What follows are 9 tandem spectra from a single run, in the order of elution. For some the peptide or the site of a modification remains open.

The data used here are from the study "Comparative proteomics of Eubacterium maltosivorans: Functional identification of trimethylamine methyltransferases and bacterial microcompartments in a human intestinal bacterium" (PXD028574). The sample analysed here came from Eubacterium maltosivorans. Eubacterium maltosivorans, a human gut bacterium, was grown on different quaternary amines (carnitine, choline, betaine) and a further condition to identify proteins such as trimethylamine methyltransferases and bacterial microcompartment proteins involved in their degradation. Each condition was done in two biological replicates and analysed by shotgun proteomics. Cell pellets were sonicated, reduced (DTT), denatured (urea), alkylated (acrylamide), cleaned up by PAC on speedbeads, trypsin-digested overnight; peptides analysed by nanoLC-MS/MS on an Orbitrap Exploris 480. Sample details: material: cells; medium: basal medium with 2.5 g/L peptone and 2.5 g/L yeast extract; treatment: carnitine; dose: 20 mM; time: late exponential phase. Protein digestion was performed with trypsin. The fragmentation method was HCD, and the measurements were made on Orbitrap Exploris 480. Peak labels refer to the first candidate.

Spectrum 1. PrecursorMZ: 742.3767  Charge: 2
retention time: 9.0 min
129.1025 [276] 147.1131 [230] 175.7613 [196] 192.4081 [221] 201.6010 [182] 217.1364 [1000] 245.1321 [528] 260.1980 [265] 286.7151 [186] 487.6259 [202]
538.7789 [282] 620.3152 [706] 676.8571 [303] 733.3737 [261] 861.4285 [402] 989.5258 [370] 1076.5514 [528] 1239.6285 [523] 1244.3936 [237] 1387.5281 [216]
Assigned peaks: [(129.1025, "y1-H2O"), (147.1131, "y1"), (217.1364, "a2"), (245.1321, "b2"), (260.1980, "y2"), (538.7789, "y9 2+"), (620.3152, "y10 2+"), (676.8571, "y11 2+"), (733.3737, "precursor-H2O 2+"), (861.4285, "y7"), (989.5258, "y8"), (1076.5514, "y9"), (1239.6285, "y10")]
Putative IDs:
1. MLYSKDDQDKLK 99%
Mods: none; Formula: C64H106N16O22S; Order taken from the database: D6-K10

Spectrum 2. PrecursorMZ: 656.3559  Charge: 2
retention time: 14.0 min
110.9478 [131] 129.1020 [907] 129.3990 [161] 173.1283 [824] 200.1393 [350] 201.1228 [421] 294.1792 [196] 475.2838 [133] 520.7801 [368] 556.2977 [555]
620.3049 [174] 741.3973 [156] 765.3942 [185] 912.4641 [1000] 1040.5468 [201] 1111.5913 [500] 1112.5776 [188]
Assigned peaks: [(129.1020, "y1-H2O"), (173.1283, "a2"), (200.1393, "internal-AK"), (201.1228, "b2"), (294.1792, "y2"), (520.7801, "y8 2+"), (556.2977, "y9 2+"), (620.3049, "y5-NH3"), (765.3942, "y6"), (912.4641, "y7"), (1040.5468, "y8"), (1111.5913, "y9")]
Putative IDs:
1. SIAKFQNTQFK 99%
Mods: none; Formula: C60H94N16O17; Order taken from the database: S1-I2, Q6-Q9, F10-K11

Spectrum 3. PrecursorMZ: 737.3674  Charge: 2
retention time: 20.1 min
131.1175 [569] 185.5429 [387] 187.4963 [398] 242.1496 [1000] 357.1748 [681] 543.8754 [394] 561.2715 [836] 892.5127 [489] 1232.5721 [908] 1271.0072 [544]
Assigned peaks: [(242.1496, "b2"), (357.1748, "b3"), (561.2715, "y5"), (1232.5721, "y11")]
Putative IDs:
1. LQDVDTQLGPEMK 90%
Mods: none; Formula: C62H104N16O23S; Order taken from the database: L1-Q2, V4-L8, G9-K13

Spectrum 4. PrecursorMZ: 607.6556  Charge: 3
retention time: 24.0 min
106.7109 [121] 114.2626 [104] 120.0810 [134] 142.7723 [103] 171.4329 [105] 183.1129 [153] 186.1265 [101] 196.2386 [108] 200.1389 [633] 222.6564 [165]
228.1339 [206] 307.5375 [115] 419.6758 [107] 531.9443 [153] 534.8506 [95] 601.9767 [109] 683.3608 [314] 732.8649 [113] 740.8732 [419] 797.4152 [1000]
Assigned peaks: [(200.1389, "a2"), (222.6564, "y3 2+"), (228.1339, "b2"), (531.9443, "y13 3+"), (601.9767, "precursor-NH3 3+"), (683.3608, "y11 2+"), (740.8732, "y12 2+"), (797.4152, "y13 2+")]
Putative IDs:
1. NILDEKYTVEGDLRR 90%
Mods: none; Formula: C78H129N23O27; Order taken from the database: N1-I2, E5-D12, L13-R15

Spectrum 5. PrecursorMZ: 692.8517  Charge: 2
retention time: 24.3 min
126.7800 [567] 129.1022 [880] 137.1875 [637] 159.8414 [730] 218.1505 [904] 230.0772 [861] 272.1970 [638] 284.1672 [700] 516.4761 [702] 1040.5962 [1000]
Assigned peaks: [(129.1022, "y1-H2O"), (218.1505, "y2"), (230.0772, "b2"), (1040.5962, "y9")]
Putative IDs:
1. NDDPQILIEEAK 90%
Mods: none; Formula: C59H97N15O23; Order taken from the database: N1-D2, P4-E10, A11-K12

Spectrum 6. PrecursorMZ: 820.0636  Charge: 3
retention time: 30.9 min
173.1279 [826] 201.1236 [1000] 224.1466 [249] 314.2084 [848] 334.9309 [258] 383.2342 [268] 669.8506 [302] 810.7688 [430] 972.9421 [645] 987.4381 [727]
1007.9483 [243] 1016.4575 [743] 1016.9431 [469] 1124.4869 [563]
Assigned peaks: [(173.1279, "a2"), (201.1236, "b2"), (314.2084, "b3"), (972.9421, "y17 2+"), (987.4381, "y9"), (1007.9483, "y18-NH3 2+"), (1016.4575, "y18 2+")]
Putative IDs:
1. TVLLSPANDFYIHPEDGADEVR 90%
Mods: none; Formula: C109H164N28O37; Order taken from the database: T1-V2, P6-H13, P14-R22

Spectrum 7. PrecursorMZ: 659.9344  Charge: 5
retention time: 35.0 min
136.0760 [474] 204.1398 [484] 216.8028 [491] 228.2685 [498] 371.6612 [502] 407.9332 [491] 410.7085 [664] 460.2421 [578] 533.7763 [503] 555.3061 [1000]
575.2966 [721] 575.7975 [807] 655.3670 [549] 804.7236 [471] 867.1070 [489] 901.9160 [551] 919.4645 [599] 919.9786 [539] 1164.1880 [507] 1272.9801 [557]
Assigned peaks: [(136.0760, "immonium Y"), (410.7085, "b7 2+"), (460.2421, "b8 2+"), (533.7763, "b9 2+"), (555.3061, "y11 2+"), (575.2966, "b10-H2O 2+"), (575.7975, "b10-H2O 2+ 13C"), (655.3670, "y13 2+"), (901.9160, "b16 2+")]
Putative IDs:
1. RVHPDNTVFTYQGDGDLASIGTAEIIHAAAR 60%
2. something unlisted 40%

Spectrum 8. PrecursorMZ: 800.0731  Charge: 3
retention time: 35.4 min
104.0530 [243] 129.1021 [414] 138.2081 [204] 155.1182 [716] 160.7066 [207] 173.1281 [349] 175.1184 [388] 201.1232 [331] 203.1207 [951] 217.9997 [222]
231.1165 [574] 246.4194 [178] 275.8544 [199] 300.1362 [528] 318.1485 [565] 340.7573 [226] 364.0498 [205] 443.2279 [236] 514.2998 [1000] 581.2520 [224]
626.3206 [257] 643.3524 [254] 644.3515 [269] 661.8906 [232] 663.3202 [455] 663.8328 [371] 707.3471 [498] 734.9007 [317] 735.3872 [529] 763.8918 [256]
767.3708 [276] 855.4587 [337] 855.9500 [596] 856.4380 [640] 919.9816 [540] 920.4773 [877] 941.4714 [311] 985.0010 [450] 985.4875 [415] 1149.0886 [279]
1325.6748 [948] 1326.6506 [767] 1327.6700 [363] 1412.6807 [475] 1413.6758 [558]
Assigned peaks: [(104.0530, "immonium M"), (175.1184, "y1"), (203.1207, "a2"), (231.1165, "b2"), (300.1362, "b3-H2O"), (318.1485, "b3"), (514.2998, "y4"), (663.3202, "y11 2+"), (1412.6807, "y12"), (1413.6758, "y12 13C")]
Putative IDs:
1. VMSISGINALSPLAYDHDPIER 90%
Mods: none; Formula: C105H168N28O34S; Order taken from the database: V1-M2, I4-L10, P12-D18, P19-E21

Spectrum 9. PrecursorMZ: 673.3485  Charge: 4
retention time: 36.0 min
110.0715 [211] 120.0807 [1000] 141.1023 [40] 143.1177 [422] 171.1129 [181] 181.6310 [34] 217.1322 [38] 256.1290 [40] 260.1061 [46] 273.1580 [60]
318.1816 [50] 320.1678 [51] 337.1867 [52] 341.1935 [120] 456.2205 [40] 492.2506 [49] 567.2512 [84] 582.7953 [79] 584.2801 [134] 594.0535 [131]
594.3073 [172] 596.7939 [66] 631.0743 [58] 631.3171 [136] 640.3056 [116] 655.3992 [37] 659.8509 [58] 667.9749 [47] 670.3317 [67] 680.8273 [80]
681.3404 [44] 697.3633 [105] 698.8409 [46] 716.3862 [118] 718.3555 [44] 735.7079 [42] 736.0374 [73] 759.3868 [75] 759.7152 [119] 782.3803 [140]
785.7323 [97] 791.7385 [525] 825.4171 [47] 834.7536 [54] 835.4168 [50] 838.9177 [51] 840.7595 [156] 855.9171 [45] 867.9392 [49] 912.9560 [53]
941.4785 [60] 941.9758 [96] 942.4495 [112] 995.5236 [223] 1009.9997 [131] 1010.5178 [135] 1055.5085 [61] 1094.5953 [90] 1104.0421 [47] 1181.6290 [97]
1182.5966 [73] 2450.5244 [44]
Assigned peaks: [(110.0715, "immonium H"), (120.0807, "immonium F"), (143.1177, "a2"), (171.1129, "b2"), (256.1290, "internal-PAS"), (318.1816, "b3"), (341.1935, "y3"), (456.2205, "y4"), (567.2512, "y5-NH3"), (584.2801, "y5"), (594.0535, "y22 4+"), (594.3073, "y22 4+ 13C"), (659.8509, "y12 2+"), (697.3633, "y6"), (716.3862, "y13 2+"), (735.7079, "y20 3+"), (736.0374, "y20 3+ 13C"), (759.3868, "y21 3+"), (759.7152, "y21 3+ 13C"), (791.7385, "y22 3+"), (840.7595, "y23 3+"), (867.9392, "y16 2+"), (941.4785, "y17 2+"), (941.9758, "y17 2+ 13C"), (995.5236, "y9"), (1009.9997, "y18 2+"), (1094.5953, "y10"), (1181.6290, "y11")]
Putative IDs:
1. GLFPASVHFSTDLHSVGQIIQDGHK 99%
Mods: none; Formula: C121H184N34O36; Order taken from the database: G1-L2, S6-V7, S10-D12, G17-I19, G23-K25